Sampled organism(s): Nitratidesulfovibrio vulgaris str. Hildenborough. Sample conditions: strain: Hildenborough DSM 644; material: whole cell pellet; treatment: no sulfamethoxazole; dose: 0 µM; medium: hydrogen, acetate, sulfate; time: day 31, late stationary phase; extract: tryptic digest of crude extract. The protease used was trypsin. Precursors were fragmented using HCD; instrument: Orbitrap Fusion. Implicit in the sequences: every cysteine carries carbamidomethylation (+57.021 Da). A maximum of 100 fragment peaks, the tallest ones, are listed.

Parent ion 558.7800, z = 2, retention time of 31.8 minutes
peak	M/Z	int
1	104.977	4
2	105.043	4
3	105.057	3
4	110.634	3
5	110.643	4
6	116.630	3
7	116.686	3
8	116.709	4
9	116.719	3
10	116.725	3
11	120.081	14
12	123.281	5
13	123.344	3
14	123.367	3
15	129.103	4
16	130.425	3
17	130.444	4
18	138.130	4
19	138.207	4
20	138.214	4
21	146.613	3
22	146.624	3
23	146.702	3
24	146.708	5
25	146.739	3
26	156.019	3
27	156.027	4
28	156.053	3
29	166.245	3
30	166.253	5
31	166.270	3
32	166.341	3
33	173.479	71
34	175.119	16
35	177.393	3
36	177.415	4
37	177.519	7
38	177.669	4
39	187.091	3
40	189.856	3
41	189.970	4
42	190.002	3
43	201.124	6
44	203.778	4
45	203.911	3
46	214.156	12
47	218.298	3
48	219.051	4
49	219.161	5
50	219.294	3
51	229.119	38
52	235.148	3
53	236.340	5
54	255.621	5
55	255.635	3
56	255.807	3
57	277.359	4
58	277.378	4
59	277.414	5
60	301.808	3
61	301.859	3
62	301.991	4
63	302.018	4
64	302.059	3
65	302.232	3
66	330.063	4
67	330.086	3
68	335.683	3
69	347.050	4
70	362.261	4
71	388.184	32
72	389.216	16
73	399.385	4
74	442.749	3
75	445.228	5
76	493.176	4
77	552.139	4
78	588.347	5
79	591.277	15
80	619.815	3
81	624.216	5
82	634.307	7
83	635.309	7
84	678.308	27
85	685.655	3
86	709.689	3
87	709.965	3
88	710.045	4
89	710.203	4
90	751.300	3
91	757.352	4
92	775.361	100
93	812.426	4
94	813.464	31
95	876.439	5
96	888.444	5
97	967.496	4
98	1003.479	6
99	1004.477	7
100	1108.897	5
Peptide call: IDLPSSDVDR (prob. 99%)
Elemental formula: C46H77N13O19
Mass error: -0.4 ppm
Intensity explained: 38%
From protein: Elongation factor 4 (lepA, Q72E76)
Organism: Nitratidesulfovibrio vulgaris
Observed mass: 1115.545 Da
Peak annotations:
* 175.119 = y1
* 201.124 = a2
* 229.119 = b2
* 388.184 = y7^2+
* 389.216 = y3
* 591.277 = y5
* 678.308 = y6
* 757.352 = y7-18
* 775.361 = y7
* 888.444 = y8
* 1003.479 = y9
* 1004.477 = y9 isotope